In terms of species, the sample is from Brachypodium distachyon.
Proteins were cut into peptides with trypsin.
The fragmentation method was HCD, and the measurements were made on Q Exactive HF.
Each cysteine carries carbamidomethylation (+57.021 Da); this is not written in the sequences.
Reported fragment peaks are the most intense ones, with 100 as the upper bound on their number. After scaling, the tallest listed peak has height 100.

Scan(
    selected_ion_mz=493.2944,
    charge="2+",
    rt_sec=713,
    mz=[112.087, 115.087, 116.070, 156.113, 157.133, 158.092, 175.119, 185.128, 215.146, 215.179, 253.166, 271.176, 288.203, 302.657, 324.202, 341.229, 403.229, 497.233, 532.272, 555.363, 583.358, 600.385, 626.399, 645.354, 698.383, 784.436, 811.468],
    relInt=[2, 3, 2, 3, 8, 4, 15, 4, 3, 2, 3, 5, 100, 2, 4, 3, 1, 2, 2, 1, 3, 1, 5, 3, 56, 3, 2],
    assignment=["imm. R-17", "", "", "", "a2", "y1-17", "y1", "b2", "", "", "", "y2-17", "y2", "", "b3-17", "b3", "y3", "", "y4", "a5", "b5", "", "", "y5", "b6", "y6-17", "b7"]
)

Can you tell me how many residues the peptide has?
Its length is 8 residues.

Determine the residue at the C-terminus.
R (arginine).

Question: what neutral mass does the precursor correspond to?
Neutral mass = 2 × (m/z − 1.00728) = 984.574 Da.

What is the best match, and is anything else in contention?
{"ALRLEDLR": "99%"}

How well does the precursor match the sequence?
The calculated m/z is 493.2931, so the error is +2.7 ppm.

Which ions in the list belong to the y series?
y1, y2, y3, y4 and y5.

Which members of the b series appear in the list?
b2, b3, b5, b6 and b7.

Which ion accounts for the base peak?
Ion: y2. m/z: 288.203. Corresponds to the last 2 residues (LR), charge 1+.